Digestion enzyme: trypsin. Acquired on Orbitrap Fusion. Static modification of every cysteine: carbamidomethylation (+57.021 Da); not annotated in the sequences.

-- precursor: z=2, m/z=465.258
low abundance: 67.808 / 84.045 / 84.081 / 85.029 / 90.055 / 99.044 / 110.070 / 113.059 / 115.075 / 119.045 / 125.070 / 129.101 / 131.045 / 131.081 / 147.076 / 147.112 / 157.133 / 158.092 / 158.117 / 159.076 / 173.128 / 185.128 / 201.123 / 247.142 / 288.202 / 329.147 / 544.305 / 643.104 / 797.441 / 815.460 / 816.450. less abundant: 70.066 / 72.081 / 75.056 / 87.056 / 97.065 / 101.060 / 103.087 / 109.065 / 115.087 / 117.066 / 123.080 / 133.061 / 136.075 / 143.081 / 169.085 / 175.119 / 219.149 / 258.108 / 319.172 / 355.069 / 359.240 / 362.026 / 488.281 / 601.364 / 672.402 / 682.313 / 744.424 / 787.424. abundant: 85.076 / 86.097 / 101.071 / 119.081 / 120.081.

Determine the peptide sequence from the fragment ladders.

The 2+ precursor ion, m/z 465.258, has neutral mass 928.501 Da.

y series, read from the C-terminus, starting from water plus a proton (19.018):
y1 175.119: +156.101 = R
y2 288.202: +113.083 = L/I
y3 359.240: +71.038 = A
y4 488.281: +129.041 = E
y5 601.364: +113.083 = L/I
y6 672.402: +71.038 = A
y7 787.424: +115.022 = D
Last y -> MH+ (whole peptide): 142.08 = perhaps A + A

b series, read from the N-terminus, starting from a proton (1.007):
b2 143.081: +142.074 = perhaps A + A
b3 258.108: +115.027 = D
b4 329.147: +71.039 = A

Together the steps give [142.074]DALEALR, with each open stretch written as its mass. L stands for leucine or isoleucine, which have the same mass.

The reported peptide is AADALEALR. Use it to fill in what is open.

142.074 = AA (calculated 142.074)
Its calculated mass is 928.498 Da, and the precursor gives 928.501.

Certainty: 0.99
Assigned peaks: 175.119 [y1 +R]; 288.202 [y2 +L]; 359.240 [y3 +A]; 488.281 [y4 +E]; 601.364 [y5 +L]; 672.402 [y6 +A]; 787.424 [y7 +D]; 143.081 [b2 +AA]; 258.108 [b3 +D]; 329.147 [b4 +A]; 158.092 [y1-NH3]; 125.070 [b2-H2O]; 115.087 [a2]; 84.045 [imm E-H2O]; 86.097 [imm L/I]